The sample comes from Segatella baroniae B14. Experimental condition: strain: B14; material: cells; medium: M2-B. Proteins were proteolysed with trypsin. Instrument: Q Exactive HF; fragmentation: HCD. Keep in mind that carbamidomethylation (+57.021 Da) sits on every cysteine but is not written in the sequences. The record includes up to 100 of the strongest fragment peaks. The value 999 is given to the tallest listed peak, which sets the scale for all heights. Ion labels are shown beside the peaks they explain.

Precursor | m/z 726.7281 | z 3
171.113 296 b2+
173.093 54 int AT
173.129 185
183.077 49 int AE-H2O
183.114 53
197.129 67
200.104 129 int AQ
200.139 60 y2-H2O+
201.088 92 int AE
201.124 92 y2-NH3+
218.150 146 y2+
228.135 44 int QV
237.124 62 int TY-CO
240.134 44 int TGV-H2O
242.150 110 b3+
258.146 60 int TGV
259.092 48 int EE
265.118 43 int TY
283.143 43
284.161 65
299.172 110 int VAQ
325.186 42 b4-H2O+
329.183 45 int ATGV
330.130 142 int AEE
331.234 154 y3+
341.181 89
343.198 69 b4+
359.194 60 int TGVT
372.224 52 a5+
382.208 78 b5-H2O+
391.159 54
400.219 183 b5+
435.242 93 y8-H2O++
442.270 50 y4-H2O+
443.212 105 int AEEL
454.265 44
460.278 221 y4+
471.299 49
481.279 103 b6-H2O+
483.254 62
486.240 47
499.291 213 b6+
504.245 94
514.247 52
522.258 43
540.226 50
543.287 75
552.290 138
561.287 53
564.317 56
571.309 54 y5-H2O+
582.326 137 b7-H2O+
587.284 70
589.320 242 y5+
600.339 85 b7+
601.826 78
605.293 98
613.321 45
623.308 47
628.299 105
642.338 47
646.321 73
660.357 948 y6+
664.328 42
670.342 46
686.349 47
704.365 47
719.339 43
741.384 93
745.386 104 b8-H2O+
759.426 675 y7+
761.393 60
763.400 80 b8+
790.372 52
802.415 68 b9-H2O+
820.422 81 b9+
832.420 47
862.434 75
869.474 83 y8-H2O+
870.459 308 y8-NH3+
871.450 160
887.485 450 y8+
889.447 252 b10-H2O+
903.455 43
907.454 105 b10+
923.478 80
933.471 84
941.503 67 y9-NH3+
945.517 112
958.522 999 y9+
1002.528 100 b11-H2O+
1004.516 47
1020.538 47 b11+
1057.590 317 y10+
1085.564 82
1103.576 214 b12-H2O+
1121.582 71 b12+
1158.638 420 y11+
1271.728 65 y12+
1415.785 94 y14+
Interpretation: VAATGVTYGSITVAQVAEELAK - confident
Modified residues: none | Intensity explained: 75% | Bond coverage: 19 of 21 | Source protein: Large ribosomal subunit protein bL9 (rplI, D8DYP3) | Position in protein: 83-104 | Organism: Segatella baroniae | Observed mass: 2177.162 Da | Order not shown by the fragments: V1-A2, A21-K22